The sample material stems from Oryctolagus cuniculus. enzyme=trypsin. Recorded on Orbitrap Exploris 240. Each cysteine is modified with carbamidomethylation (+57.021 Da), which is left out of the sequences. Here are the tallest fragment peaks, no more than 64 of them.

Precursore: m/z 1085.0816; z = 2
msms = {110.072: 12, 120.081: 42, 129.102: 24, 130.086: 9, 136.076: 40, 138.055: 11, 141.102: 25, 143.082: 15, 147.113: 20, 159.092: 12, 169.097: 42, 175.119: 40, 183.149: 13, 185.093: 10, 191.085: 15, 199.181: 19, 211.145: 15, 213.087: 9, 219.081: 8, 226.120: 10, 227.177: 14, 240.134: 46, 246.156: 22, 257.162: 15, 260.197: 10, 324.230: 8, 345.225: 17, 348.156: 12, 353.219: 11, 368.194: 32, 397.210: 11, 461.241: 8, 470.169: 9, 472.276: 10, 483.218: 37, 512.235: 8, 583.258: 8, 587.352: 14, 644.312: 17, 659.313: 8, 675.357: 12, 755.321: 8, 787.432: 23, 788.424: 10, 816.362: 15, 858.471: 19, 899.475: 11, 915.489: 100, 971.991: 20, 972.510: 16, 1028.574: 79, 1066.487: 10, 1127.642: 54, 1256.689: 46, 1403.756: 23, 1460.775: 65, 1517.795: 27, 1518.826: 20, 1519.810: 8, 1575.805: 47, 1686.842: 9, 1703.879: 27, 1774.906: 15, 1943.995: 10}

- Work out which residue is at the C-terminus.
  Arginine, written R.

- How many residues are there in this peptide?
  Its length is 21 residues.

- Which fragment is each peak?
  {"915.489": "y9", "1028.574": "y10", "1460.775": "y14", "1127.642": "y11", "1575.805": "y15", "1256.689": "y12", "240.134": "PAA internal", "169.097": "PA internal", "120.081": "F immonium", "175.119": "y1", "483.218": "PAAQD internal", "368.194": "PAAQ internal", "1703.879": "y16", "141.102": "PA-CO internal", "1403.756": "y13", "787.432": "y7", "971.991": "y19²⁺", "199.181": "a2", "858.471": "y8", "345.225": "y3", "1774.906": "y17", "211.145": "LP internal", "143.082": "AA internal", "257.162": "y2-NH3", "227.177": "b2", "587.352": "y5", "183.149": "LP-CO internal", "353.219": "LPAA internal", "1686.842": "y16-NH3", "324.230": "b3"}

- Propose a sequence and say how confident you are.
  LLPAAQDGFEVLGAAELEAVR [99%]

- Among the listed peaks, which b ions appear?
  b2 and b3.

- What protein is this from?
  IRG-type G domain-containing protein (G1TUP2), residues 79 to 99.